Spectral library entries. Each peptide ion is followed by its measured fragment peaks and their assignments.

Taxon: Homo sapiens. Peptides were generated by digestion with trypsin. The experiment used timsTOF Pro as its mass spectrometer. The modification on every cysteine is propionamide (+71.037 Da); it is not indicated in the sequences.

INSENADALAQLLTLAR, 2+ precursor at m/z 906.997
#1 246.156 | 7 = y(2)
#2 272.175 | 10
#3 300.157 | 15 = int DAL
#4 315.168 | 8 = b(3)
#5 359.241 | 23 = y(3)
#6 399.224 | 17
#7 444.206 | 9 = b(4)
#8 460.288 | 55 = y(4)
#9 488.234 | 15
#10 496.211 | 7
#11 498.296 | 10
#12 499.179 | 9
#13 516.206 | 11
#14 541.224 | 11 = b(5)-NH3
#15 558.250 | 12 = b(5)
#16 573.374 | 42 = y(5)
#17 575.339 | 7
#18 584.267 | 9
#19 585.321 | 11
#20 601.292 | 7 = a(6)
#21 611.275 | 12 = b(6)-H2O
#22 612.261 | 21 = b(6)-NH3
#23 615.850 | 11
#24 629.296 | 26 = b(6)
#25 651.356 | 8
#26 683.308 | 8
#27 686.454 | 42 = y(6)
#28 693.345 | 9
#29 711.362 | 7
#30 744.316 | 24 = b(7)
#31 771.410 | 8
#32 781.305 | 11
#33 786.440 | 7
#34 787.392 | 37
#35 793.929 | 8
#36 798.325 | 19 = b(8)-NH3
#37 798.412 | 7
#38 803.408 | 7
#39 814.511 | 61 = y(7)
#40 815.355 | 19 = b(8)
#41 841.941 | 7 = y(16)-NH3++
#42 850.451 | 9 = y(16)++
#43 877.396 | 7
#44 885.552 | 100 = y(8)
#45 897.975 | 31 = p-H2O++
#46 899.406 | 18
#47 904.401 | 8
#48 908.969 | 24
#49 910.428 | 8 = b(9)-H2O
#50 911.410 | 19 = b(9)-NH3
#51 916.525 | 8
#52 928.439 | 12 = b(9)
#53 998.636 | 44 = y(9)
#54 999.472 | 12 = b(10)
#55 1005.518 | 8
#56 1069.668 | 31 = y(10)
#57 1184.698 | 39 = y(11)
#58 1210.602 | 11
#59 1230.682 | 24
#60 1240.613 | 7 = b(12)
#61 1241.625 | 14
#62 1255.732 | 25 = y(12)
#63 1317.709 | 19
#64 1369.779 | 11 = y(13)
ID confidence: very strong, 99%